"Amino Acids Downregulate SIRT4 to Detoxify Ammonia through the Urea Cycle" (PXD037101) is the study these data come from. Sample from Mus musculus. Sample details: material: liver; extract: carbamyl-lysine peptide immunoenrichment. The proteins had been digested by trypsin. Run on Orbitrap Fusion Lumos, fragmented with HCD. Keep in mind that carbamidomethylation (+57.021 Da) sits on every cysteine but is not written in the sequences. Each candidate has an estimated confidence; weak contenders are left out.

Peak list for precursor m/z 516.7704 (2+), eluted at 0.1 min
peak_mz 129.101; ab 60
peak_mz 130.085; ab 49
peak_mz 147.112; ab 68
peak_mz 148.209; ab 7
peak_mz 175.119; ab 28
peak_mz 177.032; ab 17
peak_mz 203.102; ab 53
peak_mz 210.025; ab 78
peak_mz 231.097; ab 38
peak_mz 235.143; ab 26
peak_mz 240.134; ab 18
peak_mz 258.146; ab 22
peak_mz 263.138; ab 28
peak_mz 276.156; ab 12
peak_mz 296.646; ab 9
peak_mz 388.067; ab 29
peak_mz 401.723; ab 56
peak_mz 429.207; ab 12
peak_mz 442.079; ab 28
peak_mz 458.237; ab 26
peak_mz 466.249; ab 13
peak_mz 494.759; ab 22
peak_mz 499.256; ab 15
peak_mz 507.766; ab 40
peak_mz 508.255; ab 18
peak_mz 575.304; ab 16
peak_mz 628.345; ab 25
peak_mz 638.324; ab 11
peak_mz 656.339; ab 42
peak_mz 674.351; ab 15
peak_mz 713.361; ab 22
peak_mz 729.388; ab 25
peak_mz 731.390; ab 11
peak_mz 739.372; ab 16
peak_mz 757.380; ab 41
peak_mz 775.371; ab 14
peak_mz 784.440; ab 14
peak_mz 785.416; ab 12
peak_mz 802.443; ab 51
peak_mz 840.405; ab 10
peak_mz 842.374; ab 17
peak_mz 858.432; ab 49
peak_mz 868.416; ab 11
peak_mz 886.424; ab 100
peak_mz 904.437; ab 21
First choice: TEARPTTEK (confidence 99%)
Theoretical neutral mass: 1031.5247 Da; Precursor mass error: +1.5 ppm; Share of listed intensity explained: 68%; Protein's organism: Mus musculus; Cleavage: one end was not made by the enzyme; Order not shown by the fragments: P5-T6
Annotated peaks:
  147.112 y1 +K
  276.156 y2 +E
  575.304 y5 +PTT
  731.390 y6 +R
  802.443 y7 +A
  401.723 y7²⁺
  466.249 y8²⁺ +E
  231.097 b2 +TE
  458.237 b4 +AR
  656.339 b6 +PT
  757.380 b7 +T
  886.424 b8 +E
  129.101 y1-H2O
  130.085 y1-NH3
  258.146 y2-H2O
  784.440 y7-H2O
  785.416 y7-NH3
  638.324 b6-H2O
  739.372 b7-H2O
  868.416 b8-H2O
  203.102 a2
  628.345 a6
  729.388 a7
  858.432 a8
  507.766 parent-H2O²⁺
  508.255 parent-NH3²⁺